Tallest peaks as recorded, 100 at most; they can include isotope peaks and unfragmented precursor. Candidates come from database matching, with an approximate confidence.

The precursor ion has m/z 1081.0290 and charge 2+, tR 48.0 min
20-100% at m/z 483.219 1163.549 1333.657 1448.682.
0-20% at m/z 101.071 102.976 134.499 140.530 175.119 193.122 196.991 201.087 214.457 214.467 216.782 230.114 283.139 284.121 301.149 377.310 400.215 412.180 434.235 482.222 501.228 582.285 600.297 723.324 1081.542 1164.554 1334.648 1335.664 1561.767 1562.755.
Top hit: EATQAVLDK[Acetyl]PETLSSDASTR, probability 0.90
Elemental formula: C89H149N25O37; Theoretical neutral mass: 2160.0546 Da; Precursor mass error: -5.2 ppm; Matched intensity: 83%; Cleavages seen: 9 of 19; Protein match: Very long-chain specific acyl-CoA dehydrogenase, mitochondrial (Acadvl, P50544); Location: 44-63; Organism: Mus musculus; Order taken from the database: E1-A2, T3-A5, P10-L13, S14-D16, A17-T19
Ions assigned:
- 175.119: y1+
- 434.235: y4+
- 723.324: y7+
- 1163.549: y11+
- 582.285: y11++
- 1333.657: y12+
- 1448.682: y13+
- 1561.767: y14+
- 201.087: b2+
- 501.228: b5+
- 600.297: b6+
- 284.121: b3-H2O+
- 412.180: b4-H2O+
- 483.219: b5-H2O+
- 230.114: int. TQ
- 283.139: int. ATQ-H2O
- 301.149: int. ATQ
- 101.071: imm Q
- 1164.554: y11+ M+1

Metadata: Origin (species): Mus musculus. The study asks how reduced PABPN1 levels cause muscle wasting by comparing proteome and acetylome of mouse muscles expressing shRNA against PABPN1 with control muscles. Acetylated peptides were enriched with anti-acetyl-lysine beads and analysed alongside total proteomes. Recorded for this sample: genotype: PABPN1 knockdown (shRNA); extract: acetyl-lysine peptide enrichment. The digestion used trypsin. Measurements were performed with Q Exactive as the instrument.